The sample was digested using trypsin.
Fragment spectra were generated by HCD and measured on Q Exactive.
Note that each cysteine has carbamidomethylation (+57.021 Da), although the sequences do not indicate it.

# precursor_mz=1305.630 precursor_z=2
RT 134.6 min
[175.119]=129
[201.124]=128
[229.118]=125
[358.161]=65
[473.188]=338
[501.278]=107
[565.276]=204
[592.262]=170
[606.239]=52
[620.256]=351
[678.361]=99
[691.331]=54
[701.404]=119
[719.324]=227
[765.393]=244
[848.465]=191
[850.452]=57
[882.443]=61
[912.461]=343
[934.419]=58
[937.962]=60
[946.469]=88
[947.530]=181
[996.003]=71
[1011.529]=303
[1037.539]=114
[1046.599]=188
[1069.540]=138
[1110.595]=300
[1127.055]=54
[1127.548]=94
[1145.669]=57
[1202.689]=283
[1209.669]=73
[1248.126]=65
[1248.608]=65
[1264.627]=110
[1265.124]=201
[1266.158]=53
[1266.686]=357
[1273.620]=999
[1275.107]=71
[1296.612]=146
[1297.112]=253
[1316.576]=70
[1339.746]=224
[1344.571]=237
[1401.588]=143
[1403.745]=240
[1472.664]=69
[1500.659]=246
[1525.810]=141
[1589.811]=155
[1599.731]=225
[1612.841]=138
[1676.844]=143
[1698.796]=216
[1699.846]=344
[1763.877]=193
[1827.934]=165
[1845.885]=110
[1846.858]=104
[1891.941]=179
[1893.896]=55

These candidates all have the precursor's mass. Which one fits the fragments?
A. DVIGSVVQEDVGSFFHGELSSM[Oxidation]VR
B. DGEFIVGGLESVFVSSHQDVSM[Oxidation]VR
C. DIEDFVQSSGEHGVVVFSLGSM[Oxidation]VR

C fits best. Matched fragment ions of the b and y series: 2 for A, 2 for B and 31 for C.

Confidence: 99%
Peak identities:
175.119: y1
201.124: a2
229.118: b2
358.161: b3
473.188: b4
501.278: y5-CH4SO
565.276: y5
592.262: a5
620.256: b5
678.361: y6
691.331: a6
719.324: b6
765.393: y7
848.465: y8-CH4SO
882.443: y17²⁺
912.461: y8
934.419: b8
937.962: y18-NH3²⁺
946.469: y18²⁺
947.530: y9-CH4SO
996.003: y19²⁺
1011.529: y9
1037.539: y20-CH4SO²⁺
1046.599: y10-CH4SO
1069.540: y20²⁺
1110.595: y10
1127.055: y21²⁺
1127.548: y21²⁺ iso1
1145.669: y11-CH4SO
1202.689: y12-CH4SO
1209.669: y11
1248.126: y23²⁺
1266.686: y12
1297.112: precursor-NH3²⁺
1316.576: a12
1339.746: y13-CH4SO
1344.571: b12
1401.588: b13
1403.745: y13
1472.664: a14
1500.659: b14
1525.810: y15-CH4SO
1589.811: y15
1599.731: b15
1612.841: y16-CH4SO
1676.844: y16
1698.796: b16
1763.877: y17
1827.934: y18-CH4SO
1891.941: y18